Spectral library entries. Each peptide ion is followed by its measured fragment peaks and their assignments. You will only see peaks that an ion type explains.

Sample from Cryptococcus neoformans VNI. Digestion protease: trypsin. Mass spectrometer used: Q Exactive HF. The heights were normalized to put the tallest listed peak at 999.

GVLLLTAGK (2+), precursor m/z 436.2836
72.08 208 immonium V
84.08 48 immonium K-NH3
86.10 899 immonium L/I
129.10 999 a2
130.09 16 y1-NH3
147.11 36 y1
157.10 402 b2
186.12 24 y2-H2O
199.18 281 int(LL-CO)
204.13 88 y2
227.17 164 int(LL)
270.18 293 b3
275.17 115 y3
355.27 24 a4
358.24 44 y7 2+
376.22 223 y4
383.26 47 b4
427.28 27 p-H2O 2+
471.29 34 y5-H2O
489.30 472 y5
602.39 351 y6
715.47 290 y7
Confidence in the match: 0.99

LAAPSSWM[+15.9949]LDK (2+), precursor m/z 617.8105
70.07 89 immonium P
86.10 440 immonium L/I
115.09 10 int(AA-CO)
129.10 27 y1-H2O
130.09 17 y1-NH3
141.10 50 int(AP-CO)
143.08 11 int(AA)
147.11 62 y1
157.13 316 a2
169.10 49 int(AP)
185.09 35 int(PS)
185.13 999 b2
256.13 11 int(APS)
256.17 292 b3
262.14 16 y2
375.22 19 y3
458.23 12 y8-CH4SO 2+
481.23 13 y8-H2O 2+
490.23 334 y8 2+
516.75 14 y9-H2O 2+
522.26 16 y4
525.75 181 y9 2+
708.34 11 y5
795.37 16 y6
882.40 16 y7
915.46 11 y8-CH4SO
979.46 28 y8
Confidence in the match: 0.99